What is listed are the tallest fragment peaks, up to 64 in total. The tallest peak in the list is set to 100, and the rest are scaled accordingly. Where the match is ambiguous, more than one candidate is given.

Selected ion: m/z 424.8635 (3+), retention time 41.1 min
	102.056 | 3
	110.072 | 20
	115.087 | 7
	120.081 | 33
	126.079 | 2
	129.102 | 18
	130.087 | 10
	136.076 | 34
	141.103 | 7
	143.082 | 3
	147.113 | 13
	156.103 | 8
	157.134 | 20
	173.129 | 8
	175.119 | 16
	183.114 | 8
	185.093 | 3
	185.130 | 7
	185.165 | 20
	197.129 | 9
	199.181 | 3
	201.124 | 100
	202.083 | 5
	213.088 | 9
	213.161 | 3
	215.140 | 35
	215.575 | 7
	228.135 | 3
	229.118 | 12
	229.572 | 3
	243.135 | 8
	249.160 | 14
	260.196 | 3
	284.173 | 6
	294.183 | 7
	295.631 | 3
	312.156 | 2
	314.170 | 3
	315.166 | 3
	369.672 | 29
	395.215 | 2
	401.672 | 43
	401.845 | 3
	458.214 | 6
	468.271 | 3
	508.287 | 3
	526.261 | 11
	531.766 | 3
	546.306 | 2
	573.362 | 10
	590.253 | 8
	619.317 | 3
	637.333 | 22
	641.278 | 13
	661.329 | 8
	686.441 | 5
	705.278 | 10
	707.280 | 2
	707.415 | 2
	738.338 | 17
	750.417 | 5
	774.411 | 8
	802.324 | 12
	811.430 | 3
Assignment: DLELPDM[+15.9949]HMR
ID confidence: low, 50%
Alternatives: DLELPDMHM[+15.9949]R, low, 45%
Protein match: Polyhomeotic-like protein 2 (PHC2, Q8IXK0)
Residues: 768-777
Explained peaks (first sequence):
201.12: a2
401.67: y6^2
369.67: y6-CH4SO^2
110.07: immonium H
738.34: y6-CH4SO
175.12: y1
641.28: y5-CH4SO
802.32: y6
229.12: b2
705.28: y5
590.25: y4
458.21: y7^2
102.06: immonium E
295.63: y4^2

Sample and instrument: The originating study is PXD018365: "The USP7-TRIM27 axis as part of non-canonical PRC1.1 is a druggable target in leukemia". The biological material was derived from Homo sapiens. Recorded for this sample: strain: K562; genotype: expressing GFP-RING1B; treatment: vehicle (DMSO); extract: GFP-Trap pull-down. Enzyme used for proteolysis: trypsin. Data were collected with HCD fragmentation on Q Exactive.